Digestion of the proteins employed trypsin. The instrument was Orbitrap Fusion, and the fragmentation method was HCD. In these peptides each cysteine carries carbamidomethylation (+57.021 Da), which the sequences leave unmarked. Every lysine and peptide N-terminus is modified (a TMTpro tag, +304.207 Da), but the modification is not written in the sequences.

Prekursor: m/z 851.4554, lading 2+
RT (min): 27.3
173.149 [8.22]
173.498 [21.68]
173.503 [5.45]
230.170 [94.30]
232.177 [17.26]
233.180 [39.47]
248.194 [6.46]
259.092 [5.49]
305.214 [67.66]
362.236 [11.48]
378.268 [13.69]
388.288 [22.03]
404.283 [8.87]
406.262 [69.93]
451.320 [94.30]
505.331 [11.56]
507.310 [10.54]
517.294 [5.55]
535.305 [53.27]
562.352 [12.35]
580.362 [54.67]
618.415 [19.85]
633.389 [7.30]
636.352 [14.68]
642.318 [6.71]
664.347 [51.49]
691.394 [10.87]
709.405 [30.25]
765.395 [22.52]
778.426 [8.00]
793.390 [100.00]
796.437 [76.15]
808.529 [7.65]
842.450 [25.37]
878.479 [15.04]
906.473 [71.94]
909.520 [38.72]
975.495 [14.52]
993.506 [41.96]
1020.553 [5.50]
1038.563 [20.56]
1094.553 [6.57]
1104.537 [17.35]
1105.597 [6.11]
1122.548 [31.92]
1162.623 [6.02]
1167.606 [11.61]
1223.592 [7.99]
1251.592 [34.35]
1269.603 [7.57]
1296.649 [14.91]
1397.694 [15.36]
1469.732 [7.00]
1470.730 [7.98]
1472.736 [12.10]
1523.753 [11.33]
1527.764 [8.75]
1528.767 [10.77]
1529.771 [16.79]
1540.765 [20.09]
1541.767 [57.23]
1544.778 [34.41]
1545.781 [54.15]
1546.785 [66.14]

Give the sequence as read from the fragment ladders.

Precursor m/z 851.4554 at 2+ works out to 1700.896 Da neutral mass.

Series: y; read from: C-terminus; start: water plus a proton (19.018):
y1 451.320: +432.302 = K(+304.21)
y2 580.362: +129.042 = E
y3 709.405: +129.043 = E
y4 796.437: +87.032 = S
y5 909.520: +113.083 = L/I
y6 1038.563: +129.043 = E
y7 1167.606: +129.043 = E
y8 1296.649: +129.043 = E
Gap between the last y ion and the whole peptide (MH+): 405.25 = T with the terminal +304.21

Beginning at a proton (1.007), read the b ions from the N-terminus:
b1 406.262: +405.255 = T with the terminal +304.21
b2 535.305: +129.043 = E
b3 664.347: +129.042 = E
b4 793.390: +129.043 = E
b5 906.473: +113.083 = L/I
b6 993.506: +87.033 = S
b7 1122.548: +129.042 = E
b8 1251.592: +129.044 = E
Taking water and the last b ion from MH+ leaves 432.30 = K(+304.21)

Spectrum assigned to TEEELSEEK (calc. 1700.897 Da). The mass differences alone cannot distinguish L from I.

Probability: 99%
Marked peaks:
- 793.390: b4
- 451.320: y1
- 796.437: y4
- 906.473: b5
- 406.262: b1
- 305.214: tag ion
- 580.362: y2
- 535.305: b2
- 664.347: b3
- 993.506: b6
- 909.520: y5
- 1251.592: b8
- 1122.548: b7
- 709.405: y3
- 842.450: precursor-H2O^2
- 765.395: a4
- 1038.563: y6
- 1104.537: b7-H2O
- 878.479: a5
- 1296.649: y8
- 636.352: a3
- 975.495: b6-H2O
- 378.268: a1
- 562.352: y2-H2O
- 1167.606: y7
- 691.394: y3-H2O
- 507.310: a2
- 778.426: y4-H2O
- 1223.592: a8
- 1094.553: a7
- 517.294: b2-H2O
- 1020.553: y6-H2O
- 259.092: internal-EE